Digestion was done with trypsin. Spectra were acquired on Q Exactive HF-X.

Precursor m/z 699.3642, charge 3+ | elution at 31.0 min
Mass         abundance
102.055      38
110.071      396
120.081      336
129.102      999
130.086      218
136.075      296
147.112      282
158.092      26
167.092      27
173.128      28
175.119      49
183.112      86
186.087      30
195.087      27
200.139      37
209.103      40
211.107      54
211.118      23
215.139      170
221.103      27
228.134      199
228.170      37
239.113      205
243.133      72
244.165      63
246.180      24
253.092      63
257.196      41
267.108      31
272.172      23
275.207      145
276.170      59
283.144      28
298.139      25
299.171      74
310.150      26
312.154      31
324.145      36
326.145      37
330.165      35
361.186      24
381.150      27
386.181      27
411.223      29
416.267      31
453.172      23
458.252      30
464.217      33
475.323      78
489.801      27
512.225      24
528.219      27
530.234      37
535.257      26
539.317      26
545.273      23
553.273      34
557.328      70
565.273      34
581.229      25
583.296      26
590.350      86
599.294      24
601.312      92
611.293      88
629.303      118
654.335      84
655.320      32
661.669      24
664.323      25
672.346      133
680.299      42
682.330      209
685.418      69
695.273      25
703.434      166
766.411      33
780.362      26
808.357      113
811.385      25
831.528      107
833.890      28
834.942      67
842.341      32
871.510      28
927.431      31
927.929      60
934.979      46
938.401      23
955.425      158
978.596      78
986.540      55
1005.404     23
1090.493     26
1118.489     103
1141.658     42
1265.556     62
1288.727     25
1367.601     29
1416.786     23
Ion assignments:
147.112: y(1)
275.207: y(2)
475.323: y(4)
590.350: y(5)
703.434: y(6)
831.528: y(7)
416.267: y(7)++
978.596: y(8)
489.801: y(8)++
1141.658: y(9)
1288.727: y(10)
1416.786: y(12)
766.411: y(13)++
834.942: y(14)++
934.979: y(16)++
661.669: y(17)+++
228.134: b(2)
299.171: b(3)
565.273: b(5)
680.299: b(6)
808.357: b(8)
955.425: b(9)
1118.489: b(10)
1265.556: b(11)
811.385: b(14)++
129.102: y(1)-H2O
130.086: y(1)-NH3
257.196: y(2)-H2O
685.418: y(6)-H2O
211.107: b(2)-NH3
938.401: b(9)-NH3
200.139: a(2)
780.362: a(8)
927.431: a(9)
1090.493: a(10)
158.092: int NA-CO
186.087: int NA
228.170: int VK
239.113: int EH-CO
253.092: int HD
267.108: int EH
276.170: int FK
312.154: int IDT-H2O
330.165: int IDT
381.150: int HDGA
453.172: int AEHD
102.055: Imm-E
110.071: Imm-H
120.081: Imm-F
136.075: Imm-Y
Plausible peptides:
* LNAEHDGAFYFKIDTVKK: high, 99%
Molecular formula: C97H146N24O28 | Mass error: -1.5 ppm | Explained intensity: 69% | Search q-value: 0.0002